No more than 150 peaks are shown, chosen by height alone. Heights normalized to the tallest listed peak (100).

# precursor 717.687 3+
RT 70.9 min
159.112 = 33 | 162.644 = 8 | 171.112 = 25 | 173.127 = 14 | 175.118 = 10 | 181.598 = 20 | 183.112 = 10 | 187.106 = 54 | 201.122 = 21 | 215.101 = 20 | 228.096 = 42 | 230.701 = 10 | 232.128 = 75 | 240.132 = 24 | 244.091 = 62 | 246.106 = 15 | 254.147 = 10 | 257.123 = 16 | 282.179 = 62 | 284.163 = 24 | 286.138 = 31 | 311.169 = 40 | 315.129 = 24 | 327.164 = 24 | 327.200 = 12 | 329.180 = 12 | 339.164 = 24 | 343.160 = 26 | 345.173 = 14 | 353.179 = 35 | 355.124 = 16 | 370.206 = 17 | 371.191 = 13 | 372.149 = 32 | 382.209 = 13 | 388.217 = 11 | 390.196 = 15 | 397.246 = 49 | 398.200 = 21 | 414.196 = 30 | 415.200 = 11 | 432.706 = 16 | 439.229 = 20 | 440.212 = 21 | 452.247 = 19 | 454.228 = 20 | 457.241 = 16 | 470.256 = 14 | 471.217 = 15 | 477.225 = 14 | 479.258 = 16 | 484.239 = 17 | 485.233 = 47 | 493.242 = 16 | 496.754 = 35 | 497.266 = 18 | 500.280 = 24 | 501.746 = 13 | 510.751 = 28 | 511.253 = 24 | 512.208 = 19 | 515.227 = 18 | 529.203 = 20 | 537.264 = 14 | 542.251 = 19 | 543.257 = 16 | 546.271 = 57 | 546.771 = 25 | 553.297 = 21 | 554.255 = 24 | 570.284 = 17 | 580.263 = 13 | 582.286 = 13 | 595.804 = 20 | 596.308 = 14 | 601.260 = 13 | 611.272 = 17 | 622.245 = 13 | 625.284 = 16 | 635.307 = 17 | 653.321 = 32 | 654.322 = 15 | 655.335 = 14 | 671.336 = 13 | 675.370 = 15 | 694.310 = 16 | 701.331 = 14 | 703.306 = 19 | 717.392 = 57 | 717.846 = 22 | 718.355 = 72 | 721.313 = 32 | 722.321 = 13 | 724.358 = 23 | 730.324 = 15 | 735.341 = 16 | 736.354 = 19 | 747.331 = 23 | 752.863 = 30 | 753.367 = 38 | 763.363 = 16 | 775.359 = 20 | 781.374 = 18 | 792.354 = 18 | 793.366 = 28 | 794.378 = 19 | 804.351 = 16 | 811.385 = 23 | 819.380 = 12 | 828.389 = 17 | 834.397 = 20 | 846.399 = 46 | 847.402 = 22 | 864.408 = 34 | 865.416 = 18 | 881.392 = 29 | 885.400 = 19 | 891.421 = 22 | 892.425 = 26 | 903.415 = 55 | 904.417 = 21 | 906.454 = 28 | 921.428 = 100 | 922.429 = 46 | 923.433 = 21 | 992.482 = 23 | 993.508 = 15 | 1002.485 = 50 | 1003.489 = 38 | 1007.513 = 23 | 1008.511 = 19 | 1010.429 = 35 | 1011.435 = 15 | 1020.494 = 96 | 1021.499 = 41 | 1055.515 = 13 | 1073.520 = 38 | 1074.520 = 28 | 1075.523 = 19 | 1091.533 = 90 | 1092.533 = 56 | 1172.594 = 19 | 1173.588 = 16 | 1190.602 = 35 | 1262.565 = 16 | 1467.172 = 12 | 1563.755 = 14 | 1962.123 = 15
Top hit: VSISTTM(+15.99)GAGVAVDQAGLSASVN [90%]
Mods: oxidation on M7
Molecular formula: C88H151N25O35S
Theoretical neutral mass: 2150.0525 Da
Matched intensity: 41%
Bond coverage: 11 of 22
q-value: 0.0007
Peak annotations:
a2	159.112
b2	187.106
y2-NH3	215.101
int SAS-H2O	228.096
y2	232.128
int SAS	246.106
int QAG	257.123
b3-H2O	282.179
int AVD	286.138
int DQA	315.129
int GVAV	327.200
int AGLS	329.180
int VDQ	343.160
int SASV	345.173
int QAGL	370.206
int DQAG	372.149
y4	390.196
int AVDQ	414.196
int AVDQ isotope	415.200
b5-H2O	470.256
y5	477.225
b7	736.354
b8-H2O	775.359
b8	793.366
b9-H2O	846.399
b9-H2O isotope	847.402
b9	864.408
b9 isotope	865.416
b10-H2O	903.415
b10-H2O isotope	904.417
b10	921.428
b10 isotope	922.429
b10 2nd isotope	923.433
b11-H2O	1002.485
b11-H2O isotope	1003.489
b11	1020.494
b11 isotope	1021.499
b12-H2O	1073.520
b12-H2O isotope	1074.520
b12-H2O 2nd isotope	1075.523
b12	1091.533
b12 isotope	1092.533
b13-H2O	1172.594
b13-H2O isotope	1173.588
b13	1190.602

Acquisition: The peptides result from digestion with trypsin. How were the spectra acquired? On Orbitrap Fusion Lumos, using HCD.